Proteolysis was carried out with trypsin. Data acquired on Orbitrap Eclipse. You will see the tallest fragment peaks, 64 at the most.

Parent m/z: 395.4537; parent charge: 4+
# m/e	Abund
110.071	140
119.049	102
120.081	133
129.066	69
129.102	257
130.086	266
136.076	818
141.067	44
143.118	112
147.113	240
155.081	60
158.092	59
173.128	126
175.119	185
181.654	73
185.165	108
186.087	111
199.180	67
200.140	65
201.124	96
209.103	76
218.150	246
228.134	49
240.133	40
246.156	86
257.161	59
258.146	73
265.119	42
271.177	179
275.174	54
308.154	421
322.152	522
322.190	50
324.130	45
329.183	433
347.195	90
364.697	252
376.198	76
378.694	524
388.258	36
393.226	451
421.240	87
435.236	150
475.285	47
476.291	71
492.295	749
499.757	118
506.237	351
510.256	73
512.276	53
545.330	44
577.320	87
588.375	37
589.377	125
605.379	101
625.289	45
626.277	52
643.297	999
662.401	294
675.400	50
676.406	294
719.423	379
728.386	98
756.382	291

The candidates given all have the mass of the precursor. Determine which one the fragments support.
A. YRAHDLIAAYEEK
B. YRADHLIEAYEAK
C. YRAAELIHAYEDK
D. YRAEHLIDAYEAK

Candidate B.

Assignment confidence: 99%
Peak assignments: 110.07 immonium H; 129.10 y1-H2O; 130.09 y1-NH3; 136.08 immonium Y; 147.11 y1; 200.14 y2-H2O; 201.12 y2-NH3; 218.15 y2; 322.15 b5^2; 324.13 internal ADH; 329.18 y3-H2O; 347.20 y3; 378.69 b6^2; 435.24 b7^2; 499.76 b8^2; 506.24 b4; 510.26 y4; 625.29 b5-H2O; 643.30 b5; 728.39 a6; 756.38 b6
Probably co-isolated: AGGLVFAR [z=2] - 129.07 b2; 175.12 y1; 186.09 b3; 246.16 y2; 393.23 y3; 492.30 y4; 605.38 y5; 662.40 y6; 719.42 y7